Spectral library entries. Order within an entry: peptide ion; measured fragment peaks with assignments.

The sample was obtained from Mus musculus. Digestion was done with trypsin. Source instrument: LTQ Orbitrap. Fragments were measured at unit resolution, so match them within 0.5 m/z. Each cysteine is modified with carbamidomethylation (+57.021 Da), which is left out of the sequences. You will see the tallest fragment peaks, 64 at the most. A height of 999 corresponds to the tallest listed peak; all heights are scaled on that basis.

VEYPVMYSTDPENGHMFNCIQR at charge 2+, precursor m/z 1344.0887
491.2, 21;
690.4, 40 = y5;
719.2, 49 = b6;
765.1, 15;
776.1, 27;
794.2, 92;
795.3, 17;
837.3, 54 = y6;
854.1, 17;
882.2, 73 = b7;
883.1, 26 = b7 M+1;
957.2, 49;
958.2, 17;
968.4, 81 = y7;
969.4, 23;
984.9, 37 = y16 2+;
1050.3, 36 = y17 2+;
1051.0, 25;
1052.2, 23 = b9-H2O;
1105.3, 32 = y8;
1106.2, 16 = y8 M+1;
1139.7, 46;
1140.4, 15;
1148.2, 94;
1148.9, 125 = y19 2+;
1162.4, 77 = y9;
1163.3, 20 = y9 M+1;
1167.2, 31 = b10-H2O;
1168.2, 22 = b10-H2O M+1;
1185.1, 156 = b10;
1186.3, 44 = b10 M+1;
1189.1, 18;
1198.0, 22;
1221.3, 56;
1229.8, 128 = y20 2+;
1230.5, 120;
1257.5, 32;
1276.3, 74 = y10;
1277.4, 30 = y10 M+1;
1312.5, 16;
1326.1, 87;
1326.9, 42;
1327.6, 19;
1484.7, 34;
1485.5, 122 = y12-NH3;
1486.5, 44 = y12-NH3 M+1;
1502.5, 999 = y12;
1503.4, 402 = y12 M+1;
1504.4, 22;
1617.5, 40 = y13;
1635.5, 29;
1636.5, 28;
1637.3, 17;
1701.5, 17;
1702.4, 15;
1718.2, 31;
1719.4, 57 = b15;
1770.7, 16;
1805.5, 101 = y15;
1806.6, 57 = y15 M+1;
1850.4, 24 = b16;
1968.6, 55 = y16;
1969.6, 30 = y16 M+1;
1997.9, 22 = b17
P(correct): 0.99